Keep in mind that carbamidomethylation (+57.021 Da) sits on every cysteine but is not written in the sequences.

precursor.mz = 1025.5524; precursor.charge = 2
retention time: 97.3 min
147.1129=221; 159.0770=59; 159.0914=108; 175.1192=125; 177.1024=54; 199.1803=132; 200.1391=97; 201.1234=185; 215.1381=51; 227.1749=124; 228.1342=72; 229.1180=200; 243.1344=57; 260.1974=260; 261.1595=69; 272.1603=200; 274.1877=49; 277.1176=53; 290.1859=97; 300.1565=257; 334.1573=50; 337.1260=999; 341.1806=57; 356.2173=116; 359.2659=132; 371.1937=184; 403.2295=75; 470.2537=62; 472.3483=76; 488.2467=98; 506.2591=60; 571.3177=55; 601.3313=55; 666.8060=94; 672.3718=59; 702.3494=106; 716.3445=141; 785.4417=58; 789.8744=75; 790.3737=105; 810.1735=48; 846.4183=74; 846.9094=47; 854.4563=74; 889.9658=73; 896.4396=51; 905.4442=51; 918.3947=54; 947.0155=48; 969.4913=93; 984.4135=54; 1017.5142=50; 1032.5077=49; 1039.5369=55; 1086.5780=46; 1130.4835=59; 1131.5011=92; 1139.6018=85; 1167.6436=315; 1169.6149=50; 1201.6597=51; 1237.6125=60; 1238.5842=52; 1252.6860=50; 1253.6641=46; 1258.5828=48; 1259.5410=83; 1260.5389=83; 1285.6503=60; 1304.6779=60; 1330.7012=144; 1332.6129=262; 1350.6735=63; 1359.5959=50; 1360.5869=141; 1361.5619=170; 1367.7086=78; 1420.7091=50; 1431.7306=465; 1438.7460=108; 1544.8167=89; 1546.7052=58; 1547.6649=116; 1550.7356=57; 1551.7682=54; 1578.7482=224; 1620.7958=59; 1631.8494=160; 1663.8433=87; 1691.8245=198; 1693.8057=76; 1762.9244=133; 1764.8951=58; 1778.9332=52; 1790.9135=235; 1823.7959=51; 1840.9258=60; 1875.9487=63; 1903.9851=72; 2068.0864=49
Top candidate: SAIFSITYPSQDVFLVIK with a sodium ion in place of a proton (+21.982 Da) (unlocalised) [90%]
Precursor neutral mass: 2049.090 Da
Ions assigned: {"y1": 147.1129, "y2": 260.1974, "y3": 359.2659, "y4": 472.3483, "y10": 1167.6436, "y11": 1330.7012, "y12": 1431.7306, "y13": 1544.8167, "y14": 1631.8494, "y15": 1778.9332, "y15^2+": 889.9658, "b2": 159.0770, "b3": 272.1603, "b5": 506.2591, "b12": 1332.6129, "b14": 1578.7482, "b15": 1691.8245, "b16": 1790.9135, "b17": 1903.9851, "b5-H2O": 488.2467, "b6-H2O": 601.3313, "a15": 1663.8433}

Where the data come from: Taxon: Homo sapiens. Proteins were subjected to digestion with trypsin. The spectra come from Q Exactive HF, and fragmentation was by HCD.